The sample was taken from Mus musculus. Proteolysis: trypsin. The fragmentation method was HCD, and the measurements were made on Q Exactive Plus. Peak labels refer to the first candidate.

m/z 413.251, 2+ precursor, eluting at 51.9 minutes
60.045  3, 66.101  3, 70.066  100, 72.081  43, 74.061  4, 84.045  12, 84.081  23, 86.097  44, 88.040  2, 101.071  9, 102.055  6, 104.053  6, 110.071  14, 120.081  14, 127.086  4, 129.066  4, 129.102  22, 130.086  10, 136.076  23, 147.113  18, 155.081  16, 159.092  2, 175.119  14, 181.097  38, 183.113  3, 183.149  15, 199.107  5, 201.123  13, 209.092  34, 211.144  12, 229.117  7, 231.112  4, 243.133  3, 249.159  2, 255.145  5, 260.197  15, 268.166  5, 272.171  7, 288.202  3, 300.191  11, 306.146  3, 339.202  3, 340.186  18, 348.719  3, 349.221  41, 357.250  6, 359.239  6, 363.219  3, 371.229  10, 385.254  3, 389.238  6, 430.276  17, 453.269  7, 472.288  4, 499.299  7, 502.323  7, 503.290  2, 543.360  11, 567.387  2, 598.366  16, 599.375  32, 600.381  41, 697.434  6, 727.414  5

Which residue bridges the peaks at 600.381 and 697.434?
The step is 97.053; proline (P) has residue mass 97.053 and matches it.

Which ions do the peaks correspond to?
immonium P 70.066, immonium L/I 86.097, y7++ 349.221, y6 600.381, y4 430.276, y1 175.119, y5 543.360, a2 101.071, y3 359.239, y7 697.434, internal-PGL 268.166, b2 129.066, internal-APGL 339.202

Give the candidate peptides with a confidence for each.
GAPGLALAR, 99%